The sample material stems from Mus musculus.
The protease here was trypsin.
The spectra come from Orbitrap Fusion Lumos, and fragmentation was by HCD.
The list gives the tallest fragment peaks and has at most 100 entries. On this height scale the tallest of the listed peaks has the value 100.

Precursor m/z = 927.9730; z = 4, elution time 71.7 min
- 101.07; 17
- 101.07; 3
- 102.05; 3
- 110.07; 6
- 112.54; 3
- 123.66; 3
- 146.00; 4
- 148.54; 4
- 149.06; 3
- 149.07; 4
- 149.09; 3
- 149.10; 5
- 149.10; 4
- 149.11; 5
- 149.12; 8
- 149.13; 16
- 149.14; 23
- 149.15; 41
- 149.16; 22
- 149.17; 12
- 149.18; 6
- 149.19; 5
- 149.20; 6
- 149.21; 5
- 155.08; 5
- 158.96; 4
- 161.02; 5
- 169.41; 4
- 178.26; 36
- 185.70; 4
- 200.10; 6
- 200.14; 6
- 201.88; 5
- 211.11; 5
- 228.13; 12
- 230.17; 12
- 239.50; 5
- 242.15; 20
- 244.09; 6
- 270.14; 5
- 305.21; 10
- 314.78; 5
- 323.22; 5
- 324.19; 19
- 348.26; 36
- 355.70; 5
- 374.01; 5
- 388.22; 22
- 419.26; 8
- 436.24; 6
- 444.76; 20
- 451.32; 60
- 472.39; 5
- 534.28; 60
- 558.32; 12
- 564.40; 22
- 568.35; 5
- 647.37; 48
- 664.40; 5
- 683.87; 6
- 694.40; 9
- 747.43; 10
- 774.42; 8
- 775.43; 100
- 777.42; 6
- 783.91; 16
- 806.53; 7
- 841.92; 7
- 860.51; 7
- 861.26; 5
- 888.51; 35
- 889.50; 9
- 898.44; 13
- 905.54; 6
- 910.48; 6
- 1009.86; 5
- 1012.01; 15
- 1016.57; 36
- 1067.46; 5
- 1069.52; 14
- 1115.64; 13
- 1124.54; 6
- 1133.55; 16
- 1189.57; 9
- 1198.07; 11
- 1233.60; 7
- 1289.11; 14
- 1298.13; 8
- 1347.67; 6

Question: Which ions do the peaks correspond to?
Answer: Imm-Q at 101.07 | Imm-E at 102.05 | internal QA at 200.10 | internal QV-CO at 200.14 | internal QV at 228.13 | internal LQ at 242.15 | internal QD at 244.09 | whole tag at 305.21 | b1 at 419.26 | y1 at 451.32 | b2 at 534.28 | y2 at 564.40 | b3 at 647.37 | y8(2+) at 683.87 | a4 at 747.43 | b4 at 775.43 | y10(2+) at 783.91 | y4 at 806.53 | b5 at 888.51 | y12(2+) at 898.44 | y14(2+) at 1012.01 | b6 at 1016.57 | y15(2+) at 1069.52 | b7 at 1115.64 | y16-H2O(2+) at 1124.54 | y16(2+) at 1133.55 | y17(2+) at 1198.07 | y18(2+) at 1233.60 | y19-NH3(2+) at 1289.11

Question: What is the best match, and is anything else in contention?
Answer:
* (+304.21)-NDLQLQVQAEQDNLNDAEERC(+57.02)DQ(+0.98)LIK(+304.21)	fairly confident

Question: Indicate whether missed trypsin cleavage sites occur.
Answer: Yes, 1; the enzyme did not cut after R20.

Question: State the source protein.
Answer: Myosin-6 (Myh6, Q02566), residues 887 to 912.

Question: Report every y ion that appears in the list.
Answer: y1, y2, y4, y8, y10, y12, y14, y15, y16, y17 and y18.

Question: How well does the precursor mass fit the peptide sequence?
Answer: Theoretical m/z 927.9712; mass error +1.9 ppm.